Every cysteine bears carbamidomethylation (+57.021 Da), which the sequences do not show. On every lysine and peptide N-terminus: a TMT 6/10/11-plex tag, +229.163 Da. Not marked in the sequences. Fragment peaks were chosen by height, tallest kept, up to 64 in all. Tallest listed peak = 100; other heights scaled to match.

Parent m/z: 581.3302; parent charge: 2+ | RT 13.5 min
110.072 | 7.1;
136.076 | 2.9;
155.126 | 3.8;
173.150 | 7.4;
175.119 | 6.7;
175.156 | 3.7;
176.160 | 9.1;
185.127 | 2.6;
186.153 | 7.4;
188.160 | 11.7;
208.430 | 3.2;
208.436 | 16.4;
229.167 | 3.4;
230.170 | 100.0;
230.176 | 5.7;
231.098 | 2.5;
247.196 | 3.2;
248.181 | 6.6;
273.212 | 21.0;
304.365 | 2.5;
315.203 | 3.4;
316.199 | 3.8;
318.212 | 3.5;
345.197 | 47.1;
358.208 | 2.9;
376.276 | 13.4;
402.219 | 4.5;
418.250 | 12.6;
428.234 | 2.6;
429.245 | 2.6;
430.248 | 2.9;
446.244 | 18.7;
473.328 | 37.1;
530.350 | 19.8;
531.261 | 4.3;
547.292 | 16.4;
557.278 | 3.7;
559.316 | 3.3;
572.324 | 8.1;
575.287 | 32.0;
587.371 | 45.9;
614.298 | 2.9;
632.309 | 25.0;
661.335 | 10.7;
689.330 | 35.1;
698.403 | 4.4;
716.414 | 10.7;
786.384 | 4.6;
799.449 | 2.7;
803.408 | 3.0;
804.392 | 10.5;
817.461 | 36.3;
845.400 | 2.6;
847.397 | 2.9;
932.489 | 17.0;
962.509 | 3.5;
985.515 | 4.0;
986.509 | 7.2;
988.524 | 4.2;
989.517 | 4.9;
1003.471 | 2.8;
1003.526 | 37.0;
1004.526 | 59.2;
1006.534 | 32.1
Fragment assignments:
ion	m/z
y1 +K	376.276
y2 +P	473.328
y3 +G	530.350
y6 +SAE	817.461
b1 +D	345.197
b4 +SAE	632.309
b5 +G	689.330
b6 +P	786.384
y6-18	799.449
b4-18	614.298
a5	661.335
prec-18(2+)	572.324
cleaved tag	230.170
Putative peptide: DSAEGPK
P(correct): 85%
Close rivals: something else (prob. 15%)
Calculated monoisotopic mass: 1160.6443 Da
Share of listed intensity explained: 41%
Bonds covered: 4 of 6
Source protein: PR domain zinc finger protein 2 (PRDM2, Q13029)
Protein positions: 204-210
Measured neutral mass: 1160.646 Da

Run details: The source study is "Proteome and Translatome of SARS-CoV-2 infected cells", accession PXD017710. In terms of species, the sample is from Homo sapiens. Sample conditions: run type: fraction series; material: cells; fraction: 2. The digesting enzyme was trypsin. The mass spectrometer used was Q Exactive HF, with HCD as the fragmentation method.